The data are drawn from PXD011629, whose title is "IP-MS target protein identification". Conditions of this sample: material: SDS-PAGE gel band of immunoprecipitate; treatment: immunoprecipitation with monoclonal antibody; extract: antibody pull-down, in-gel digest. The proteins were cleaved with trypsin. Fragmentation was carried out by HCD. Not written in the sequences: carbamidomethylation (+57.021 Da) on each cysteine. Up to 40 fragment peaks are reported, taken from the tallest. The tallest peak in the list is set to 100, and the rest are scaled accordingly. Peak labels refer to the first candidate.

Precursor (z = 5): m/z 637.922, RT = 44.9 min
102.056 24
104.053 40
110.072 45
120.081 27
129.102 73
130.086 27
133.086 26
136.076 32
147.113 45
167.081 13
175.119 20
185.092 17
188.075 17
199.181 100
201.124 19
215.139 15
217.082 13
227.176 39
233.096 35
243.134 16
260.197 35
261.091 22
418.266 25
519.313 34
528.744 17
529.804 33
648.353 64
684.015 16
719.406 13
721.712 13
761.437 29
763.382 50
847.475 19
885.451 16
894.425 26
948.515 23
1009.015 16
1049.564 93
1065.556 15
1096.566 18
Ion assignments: imm. E = 102.056, imm. M = 104.053, imm. H = 110.072, y1-H2O = 129.102, y1-NH3 = 130.086, y1 = 147.113, PS-H2O internal = 167.081, PS internal = 185.092, IL-CO internal = 199.181, y4-NH3++ = 201.124, LE-CO internal = 215.139, ES internal = 217.082, IL internal = 227.176, a2 = 233.096, LE internal = 243.134, y2 = 260.197, b2 = 261.091, y4 = 418.266, y5 = 519.313, b10++ = 528.744, y6 = 648.353, b19+++ = 684.015, b20+++ = 721.712, y7 = 763.382, y8 = 894.425, y18++ = 1009.015, y19++ = 1065.556
Suggested sequence: MESGKEASVHIQLEGRPSILEMDETSALK [90%]
Mods: none; Molecular formula: C134H225N37O48S2; Monoisotopic mass: 3184.5744 Da; Intensity explained: 70%; Bond coverage: 12 of 28; Source protein: Integrin alpha-4 (ITGA4, P13612); Measured neutral mass: 3184.574 Da